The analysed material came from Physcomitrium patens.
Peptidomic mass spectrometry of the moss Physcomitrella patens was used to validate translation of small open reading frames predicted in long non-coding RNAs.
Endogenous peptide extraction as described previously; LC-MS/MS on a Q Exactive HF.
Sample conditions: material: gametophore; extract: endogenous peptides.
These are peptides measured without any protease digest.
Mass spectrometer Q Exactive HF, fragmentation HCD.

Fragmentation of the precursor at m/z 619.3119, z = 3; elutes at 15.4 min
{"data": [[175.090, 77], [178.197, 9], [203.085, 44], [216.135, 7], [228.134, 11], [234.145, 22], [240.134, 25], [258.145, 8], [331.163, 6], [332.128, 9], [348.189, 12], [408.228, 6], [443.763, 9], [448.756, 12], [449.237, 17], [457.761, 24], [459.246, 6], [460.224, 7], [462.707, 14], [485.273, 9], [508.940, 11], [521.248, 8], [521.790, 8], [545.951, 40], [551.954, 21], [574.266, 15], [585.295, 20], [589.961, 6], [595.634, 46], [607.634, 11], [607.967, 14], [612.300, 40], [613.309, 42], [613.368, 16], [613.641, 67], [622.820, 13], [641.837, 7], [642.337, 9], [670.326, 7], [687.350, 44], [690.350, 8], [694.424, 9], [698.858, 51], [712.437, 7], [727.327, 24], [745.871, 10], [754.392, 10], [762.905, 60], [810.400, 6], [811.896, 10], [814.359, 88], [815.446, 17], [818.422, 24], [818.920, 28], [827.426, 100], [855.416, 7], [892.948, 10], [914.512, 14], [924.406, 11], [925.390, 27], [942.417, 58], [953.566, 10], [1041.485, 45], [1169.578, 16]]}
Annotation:
y2	234.145
y3	348.189
y4	449.237
y5	612.300
y6	727.327
y7	814.359
y8	942.417
y9	1041.485
y9++	521.248
y10	1169.578
y10++	585.295
y11++	641.837
y12++	698.858
y13++	762.905
y13+++	508.940
y14++	827.426
y14+++	551.954
y15++	892.948
y15+++	595.634
b2	203.085
b3	332.128
b4	460.224
b5	574.266
b6	687.350
b7	815.446
b7++	408.228
b8	914.512
b8++	457.761
b9++	521.790
b11++	622.820
b14++	811.896
b15++	855.416
y2-H2O	216.135
y3-NH3	331.163
y8-H2O	924.406
y8-NH3	925.390
y8-H2O++	462.707
y12-NH3++	690.350
y13-NH3++	754.392
y14-H2O++	818.422
y14-NH3++	818.920
b6-NH3	670.326
b8-H2O++	448.756
b13-H2O++	745.871
a2	175.090
precursor-H2O+++	613.309
precursor-NH3+++	613.641
int. NI	228.134
int. EK-H2O	240.134
int. EK	258.145
int. EKNI	485.273
y11++ 13C	642.337
Candidate: AMEKNIKVQSDYTNSK [firm, 99%]
PTMs: none
Monoisotopic mass: 1854.9146 Da
Error: -0.4 ppm
Share of listed intensity explained: 90%
Bond coverage: 15 of 15
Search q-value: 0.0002
Protein match: Uncharacterized protein (LOC112279575, A0A2K1KUE8)
Residues: 159-174
Organism: Physcomitrium patens
Order not fixed by the main ion series: none